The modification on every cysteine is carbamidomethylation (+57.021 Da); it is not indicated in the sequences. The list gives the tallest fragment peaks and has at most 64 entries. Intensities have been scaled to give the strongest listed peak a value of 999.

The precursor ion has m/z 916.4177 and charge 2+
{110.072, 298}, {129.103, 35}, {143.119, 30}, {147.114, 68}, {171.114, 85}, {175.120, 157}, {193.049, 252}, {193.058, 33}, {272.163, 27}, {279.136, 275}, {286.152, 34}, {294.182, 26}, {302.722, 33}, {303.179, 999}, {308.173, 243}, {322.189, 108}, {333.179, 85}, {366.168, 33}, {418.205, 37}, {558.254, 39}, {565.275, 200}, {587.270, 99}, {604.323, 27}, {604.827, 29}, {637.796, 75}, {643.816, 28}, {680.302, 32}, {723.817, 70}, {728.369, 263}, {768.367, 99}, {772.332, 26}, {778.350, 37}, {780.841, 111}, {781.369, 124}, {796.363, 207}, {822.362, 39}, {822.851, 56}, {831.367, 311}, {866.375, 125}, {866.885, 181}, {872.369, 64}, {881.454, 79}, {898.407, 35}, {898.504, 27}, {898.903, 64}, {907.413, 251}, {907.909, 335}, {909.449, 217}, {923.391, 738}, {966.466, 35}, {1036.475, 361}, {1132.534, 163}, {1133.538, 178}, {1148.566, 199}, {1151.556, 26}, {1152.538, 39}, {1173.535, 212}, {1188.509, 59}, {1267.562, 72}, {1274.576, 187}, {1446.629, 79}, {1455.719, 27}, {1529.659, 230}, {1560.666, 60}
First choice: VATNGDTHLGGEDFDQR
Probability correct: 0.99
Mods: none | Elemental formula: C75H114N24O30 | Precursor error: +4.1 ppm | From protein: Endoplasmic reticulum chaperone BiP (HSPA5, P11021) | Location: 245-261 | Organism: Homo sapiens
Identified fragments:
110.07,H immonium
143.12,a2+
171.11,b2+
175.12,y1+
272.16,b3+
286.15,y2-NH3+
303.18,y2+
308.17,internal-HLG
418.21,y3+
558.25,b6+
565.28,y4+
587.27,y10++
637.80,y11++
680.30,y5+
723.82,y13++
768.37,a8+
772.33,y14-NH3++
778.35,b8-H2O+
780.84,y14++
796.36,b8+
822.36,y15-H2O++
822.85,y15-NH3++
831.37,y15++
866.38,y7+
866.89,y16++
881.45,a9+
907.41,p-H2O++
907.91,p-NH3++
909.45,b9+
923.39,y8+
966.47,b10+
1036.48,y9+
1152.54,b12+
1173.54,y10+
1267.56,b13+
1274.58,y11+
1446.63,y13+
1529.66,b15+
1560.67,y14+

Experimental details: The sample was taken from Homo sapiens. Fragmentation used: HCD.